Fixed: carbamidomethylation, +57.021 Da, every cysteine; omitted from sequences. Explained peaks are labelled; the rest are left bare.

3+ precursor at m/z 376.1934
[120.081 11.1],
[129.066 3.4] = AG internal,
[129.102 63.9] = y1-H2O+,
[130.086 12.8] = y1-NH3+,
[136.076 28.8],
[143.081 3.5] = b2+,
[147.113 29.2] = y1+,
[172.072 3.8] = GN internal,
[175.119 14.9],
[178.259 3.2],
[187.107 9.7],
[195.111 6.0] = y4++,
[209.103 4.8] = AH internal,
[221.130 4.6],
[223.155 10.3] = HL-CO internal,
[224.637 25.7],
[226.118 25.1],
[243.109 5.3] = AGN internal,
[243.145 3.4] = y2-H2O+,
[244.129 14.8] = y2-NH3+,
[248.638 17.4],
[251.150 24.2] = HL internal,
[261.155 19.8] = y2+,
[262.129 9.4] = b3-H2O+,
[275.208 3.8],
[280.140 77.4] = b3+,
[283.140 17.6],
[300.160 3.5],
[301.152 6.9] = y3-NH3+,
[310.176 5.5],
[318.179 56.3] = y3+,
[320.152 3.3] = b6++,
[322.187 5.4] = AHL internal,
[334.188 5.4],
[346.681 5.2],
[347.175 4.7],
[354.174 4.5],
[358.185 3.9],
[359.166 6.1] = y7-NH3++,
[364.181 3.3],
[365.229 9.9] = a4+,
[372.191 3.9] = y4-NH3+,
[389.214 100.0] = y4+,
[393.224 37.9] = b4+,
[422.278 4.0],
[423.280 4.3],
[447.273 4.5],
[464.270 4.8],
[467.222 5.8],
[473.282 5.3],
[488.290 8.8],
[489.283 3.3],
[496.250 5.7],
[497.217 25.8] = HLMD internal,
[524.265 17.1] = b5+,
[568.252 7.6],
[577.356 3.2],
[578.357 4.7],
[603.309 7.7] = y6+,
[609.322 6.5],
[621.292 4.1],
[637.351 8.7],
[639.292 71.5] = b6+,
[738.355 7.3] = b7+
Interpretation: AAHLMDVAGNK
Match probability: 99%
Other possibilities: none in contention
Modified residues: none
Theoretical neutral mass: 1125.5601 Da
Precursor error: -1.5 ppm
Matched intensity: 70%
Precursor neutral mass: 1125.558 Da
Residues the ladder does not order: none

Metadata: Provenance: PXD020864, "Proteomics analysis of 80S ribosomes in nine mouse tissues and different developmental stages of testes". The origin of the sample is Mus musculus. Sample details: material: kidney; time: adult; extract: 80S ribosome (monosome) proteins. The digesting enzyme was trypsin. Which instrument and fragmentation? Orbitrap Fusion Lumos and HCD.